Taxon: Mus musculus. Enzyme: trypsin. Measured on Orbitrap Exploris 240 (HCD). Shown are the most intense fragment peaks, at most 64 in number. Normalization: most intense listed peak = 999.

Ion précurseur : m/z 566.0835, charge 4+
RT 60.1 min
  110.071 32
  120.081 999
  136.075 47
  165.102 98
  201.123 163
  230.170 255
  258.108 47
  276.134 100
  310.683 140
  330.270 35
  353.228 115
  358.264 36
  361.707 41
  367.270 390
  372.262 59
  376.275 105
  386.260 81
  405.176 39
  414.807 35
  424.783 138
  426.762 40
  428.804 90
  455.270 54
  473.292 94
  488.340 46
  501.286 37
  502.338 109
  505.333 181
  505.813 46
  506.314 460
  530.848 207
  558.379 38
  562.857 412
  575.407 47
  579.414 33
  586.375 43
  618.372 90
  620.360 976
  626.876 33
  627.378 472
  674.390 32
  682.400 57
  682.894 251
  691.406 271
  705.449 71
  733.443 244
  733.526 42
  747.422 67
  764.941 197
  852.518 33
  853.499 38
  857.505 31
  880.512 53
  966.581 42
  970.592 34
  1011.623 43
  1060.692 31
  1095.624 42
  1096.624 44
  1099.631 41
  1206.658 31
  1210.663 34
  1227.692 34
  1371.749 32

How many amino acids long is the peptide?
12 amino acid residues.

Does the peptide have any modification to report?
Yes. Modification entry: a TMT 6/10/11-plex tag on K2, a TMT 6/10/11-plex tag on K11 and a TMT 6/10/11-plex tag on K12.

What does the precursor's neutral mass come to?
It is 2260.305 Da, since (m/z − 1.00728) × 4 gives that value.

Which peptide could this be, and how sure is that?
FK(tmt)DIFQEIYDK(tmt)K(tmt)
Estimated confidence: 99%

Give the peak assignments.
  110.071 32 unknown
  120.081 999 Imm-F
  136.075 47 Imm-Y
  165.102 98 unknown
  201.123 163 unknown
  230.170 255 tag ion
  258.108 47 internal QE
  276.134 100 internal FQ
  310.683 140 b3^2+
  330.270 35 unknown
  353.228 115 unknown
  358.264 36 y1-18
  361.707 41 unknown
  367.270 390 y2^2+
  372.262 59 unknown
  376.275 105 y1
  386.260 81 unknown
  405.176 39 internal FQE
  414.807 35 unknown
  424.783 138 y3^2+
  426.762 40 unknown
  428.804 90 unknown
  455.270 54 unknown
  473.292 94 internal K(tmt)D
  488.340 46 unknown
  501.286 37 unknown
  502.338 109 unknown
  505.333 181 b2
  505.813 46 unknown
  506.314 460 y4^2+
  530.848 207 unknown
  558.379 38 unknown
  562.857 412 y5^2+
  575.407 47 unknown
  579.414 33 unknown
  586.375 43 internal K(tmt)DI
  618.372 90 y6-18^2+
  620.360 976 b3
  626.876 33 unknown
  627.378 472 y6^2+
  674.390 32 unknown
  682.400 57 y7-18^2+
  682.894 251 y7-17^2+
  691.406 271 y7^2+
  705.449 71 a4
  733.443 244 b4
  733.526 42 y2
  747.422 67 unknown
  764.941 197 y8^2+
  852.518 33 a5
  853.499 38 unknown
  857.505 31 unknown
  880.512 53 b5
  966.581 42 unknown
  970.592 34 unknown
  1011.623 43 y4
  1060.692 31 unknown
  1095.624 42 unknown
  1096.624 44 unknown
  1099.631 41 unknown
  1206.658 31 unknown
  1210.663 34 unknown
  1227.692 34 unknown
  1371.749 32 unknown

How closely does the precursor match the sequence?
m/z (calc) = 566.0842; error = -1.2 ppm.

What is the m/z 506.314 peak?
The signal at m/z 506.314 corresponds to y4^2+, namely the last 4 residues (YDKK), charge 2+.